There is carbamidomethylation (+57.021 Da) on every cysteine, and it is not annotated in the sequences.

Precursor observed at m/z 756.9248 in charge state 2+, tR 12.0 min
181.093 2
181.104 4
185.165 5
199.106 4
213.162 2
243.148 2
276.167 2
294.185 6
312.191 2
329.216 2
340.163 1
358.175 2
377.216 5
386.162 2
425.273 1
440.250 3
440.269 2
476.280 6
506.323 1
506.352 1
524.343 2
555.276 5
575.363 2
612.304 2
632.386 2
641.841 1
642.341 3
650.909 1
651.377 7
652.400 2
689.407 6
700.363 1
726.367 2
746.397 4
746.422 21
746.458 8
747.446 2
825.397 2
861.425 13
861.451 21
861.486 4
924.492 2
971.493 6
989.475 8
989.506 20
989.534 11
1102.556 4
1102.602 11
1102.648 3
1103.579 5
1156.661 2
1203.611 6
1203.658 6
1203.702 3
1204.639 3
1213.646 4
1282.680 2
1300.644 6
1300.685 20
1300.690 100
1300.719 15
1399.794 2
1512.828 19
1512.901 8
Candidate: IVPTLQDGGGVVTTR, very strong
Monoisotopic mass: 1511.8308 Da
Error: +2.8 ppm
Intensity explained: 36%
Backbone bonds with an ion: 11 of 14
Source protein: Acetyl-CoA hydrolase (A0A0K0EMU7)
Organism: Strongyloides stercoralis
Measured neutral mass: 1511.835 Da
Residues whose order the peaks leave open: I1-V2, T14-R15
Labelled peaks: y2 = 276.167, y3 = 377.216, y4 = 476.280, y5 = 575.363, y7 = 689.407, y8 = 746.422, y9 = 861.451, y10 = 989.506, y11 = 1102.602, y12 = 1203.611, y13 = 1300.685, b2 = 213.162, b5 = 524.343, b6 = 652.400, y10-H2O = 971.493, y13-H2O = 1282.680, y13-H2O++ = 641.841, y13-NH3++ = 642.341, a2 = 185.165, internal PTL-H2O = 294.185, internal PTL = 312.191, internal PTLQ = 440.250, internal PTLQDG = 612.304

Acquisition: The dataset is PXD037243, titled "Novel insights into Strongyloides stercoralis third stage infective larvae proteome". Species: Strongyloides stercoralis. 10,000 iL3 lysed in RapiGest/TEAB with sonication; reduced (TCEP), alkylated (iodoacetamide), trypsin-digested, C18 cleanup. Micro-LC (Halo C18) and nano-LC (PepMap C18) with TripleTOF 5600+ DDA; searched with ProteinPilot/Mascot against S. stercoralis UniProt. Sample conditions: material: infective third-stage larvae (iL3); time: 3 days agar plate culture; extract: RapiGest SF in TEAB lysate, tryptic digest. The protease used was trypsin. The peptides were measured on TripleTOF 5600.